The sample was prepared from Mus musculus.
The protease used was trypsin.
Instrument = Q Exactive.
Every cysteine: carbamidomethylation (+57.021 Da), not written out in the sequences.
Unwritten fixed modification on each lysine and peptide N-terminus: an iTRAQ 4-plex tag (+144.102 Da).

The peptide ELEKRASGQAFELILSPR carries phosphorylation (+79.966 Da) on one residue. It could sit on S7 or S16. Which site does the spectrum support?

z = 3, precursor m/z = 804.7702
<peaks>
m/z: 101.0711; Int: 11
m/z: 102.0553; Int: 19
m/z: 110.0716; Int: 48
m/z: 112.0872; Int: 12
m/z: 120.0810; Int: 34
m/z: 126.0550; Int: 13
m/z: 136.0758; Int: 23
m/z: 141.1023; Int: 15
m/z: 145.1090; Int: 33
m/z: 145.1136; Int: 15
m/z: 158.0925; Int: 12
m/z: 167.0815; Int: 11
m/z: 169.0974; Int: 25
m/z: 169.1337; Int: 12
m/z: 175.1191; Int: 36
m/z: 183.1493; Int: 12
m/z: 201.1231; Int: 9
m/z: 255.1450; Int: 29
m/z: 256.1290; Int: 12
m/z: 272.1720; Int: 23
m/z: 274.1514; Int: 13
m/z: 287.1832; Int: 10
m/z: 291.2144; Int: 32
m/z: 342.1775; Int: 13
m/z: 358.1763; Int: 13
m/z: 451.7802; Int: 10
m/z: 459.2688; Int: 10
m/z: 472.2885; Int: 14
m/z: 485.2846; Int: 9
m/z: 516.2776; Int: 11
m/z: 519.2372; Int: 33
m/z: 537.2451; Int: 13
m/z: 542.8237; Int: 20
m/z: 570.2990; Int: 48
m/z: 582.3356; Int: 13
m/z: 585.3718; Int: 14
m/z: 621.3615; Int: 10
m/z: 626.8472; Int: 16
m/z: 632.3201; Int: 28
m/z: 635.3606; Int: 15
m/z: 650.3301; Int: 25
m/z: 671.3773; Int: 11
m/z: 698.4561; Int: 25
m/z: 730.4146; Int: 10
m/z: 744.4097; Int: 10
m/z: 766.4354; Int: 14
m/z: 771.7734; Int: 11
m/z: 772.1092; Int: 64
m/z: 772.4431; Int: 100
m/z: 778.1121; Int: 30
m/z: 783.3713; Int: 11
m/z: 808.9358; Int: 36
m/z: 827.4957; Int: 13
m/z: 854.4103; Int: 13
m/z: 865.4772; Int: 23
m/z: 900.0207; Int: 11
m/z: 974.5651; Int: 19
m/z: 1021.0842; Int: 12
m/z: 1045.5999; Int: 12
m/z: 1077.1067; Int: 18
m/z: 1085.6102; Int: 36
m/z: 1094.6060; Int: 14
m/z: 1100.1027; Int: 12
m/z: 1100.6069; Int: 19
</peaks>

Putting the modification on S7 matches y4 at 472.2885, y6 at 698.4561 and y8 at 974.5651; putting it on S16 does not. It sits on S7: ELEKRAS[+79.9663]GQAFELILSPR.

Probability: 99%
Fragment matches:
* 772.44 = precursor-H3PO4³⁺ isotope
* 772.11 = precursor-H3PO4³⁺
* 808.94 = b12-H3PO4²⁺
* 175.12 = y1
* 120.08 = immonium F
* 145.11 = whole tag
* 255.15 = y2-NH3
* 698.46 = y6
* 272.17 = y2
* 865.48 = b13-H3PO4²⁺
* 542.82 = b7-H3PO4²⁺
* 974.57 = y8
* 102.06 = immonium E
* 635.36 = b9-H3PO4²⁺
* 472.29 = y4
* 585.37 = y5
* 342.18 = y3-NH3
* 274.15 = b1
* 827.50 = y7
* 112.09 = immonium R-NH3
* 1045.60 = y9
* 158.09 = y1-NH3
* 1021.08 = y17-H3PO4²⁺
* 516.28 = b3
* 101.07 = immonium Q
* 900.02 = y15-H3PO4²⁺
* 744.41 = b11-H3PO4²⁺